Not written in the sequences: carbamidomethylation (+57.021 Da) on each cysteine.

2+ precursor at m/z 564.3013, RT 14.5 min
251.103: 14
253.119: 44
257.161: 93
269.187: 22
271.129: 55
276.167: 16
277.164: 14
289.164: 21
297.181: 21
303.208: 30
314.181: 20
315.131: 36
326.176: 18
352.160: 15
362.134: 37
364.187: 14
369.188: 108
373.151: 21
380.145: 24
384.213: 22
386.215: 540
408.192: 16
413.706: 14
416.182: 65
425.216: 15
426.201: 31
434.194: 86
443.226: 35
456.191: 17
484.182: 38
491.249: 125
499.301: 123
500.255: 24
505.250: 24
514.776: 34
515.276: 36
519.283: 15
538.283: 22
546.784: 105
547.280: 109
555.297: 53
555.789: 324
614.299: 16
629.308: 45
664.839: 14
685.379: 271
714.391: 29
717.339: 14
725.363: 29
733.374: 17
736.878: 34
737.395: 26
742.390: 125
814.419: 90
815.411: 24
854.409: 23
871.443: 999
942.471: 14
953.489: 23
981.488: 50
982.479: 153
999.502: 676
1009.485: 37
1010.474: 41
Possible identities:
1. KQGEWIPNR	almost certain, 99%
Chemical formula: C50H78N16O14
Calculated monoisotopic mass: 1126.5883 Da
Mass error: -0.3 ppm
Bonds covered: 8 of 8
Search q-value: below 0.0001
Observed mass: 1126.588 Da
Peak assignments: b_2 (257.16) | y_2 (289.16) | b_3 (314.18) | internal-QGE (315.13) | y_3-NH3 (369.19) | internal-GEW (373.15) | y_3 (386.22) | b_4-H2O (425.22) | b_4-NH3 (426.20) | b_4 (443.23) | y_8-H2O 2+ (491.25) | y_4 (499.30) | y_8 2+ (500.26) | precursor-H2O 2+ (555.30) | precursor-NH3 2+ (555.79) | b_5 (629.31) | y_5 (685.38) | a_6 (714.39) | b_6-NH3 (725.36) | b_6 (742.39) | y_6 (814.42) | y_7-NH3 (854.41) | y_7 (871.44) | b_8 (953.49) | y_8-H2O (981.49) | y_8-NH3 (982.48) | y_8 (999.50)

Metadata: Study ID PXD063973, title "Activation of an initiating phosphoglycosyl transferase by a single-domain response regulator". This one is from Myxococcus xanthus DK 1622. Protease: trypsin. Fragmentation was carried out by HCD, with Orbitrap Exploris 480 as the instrument.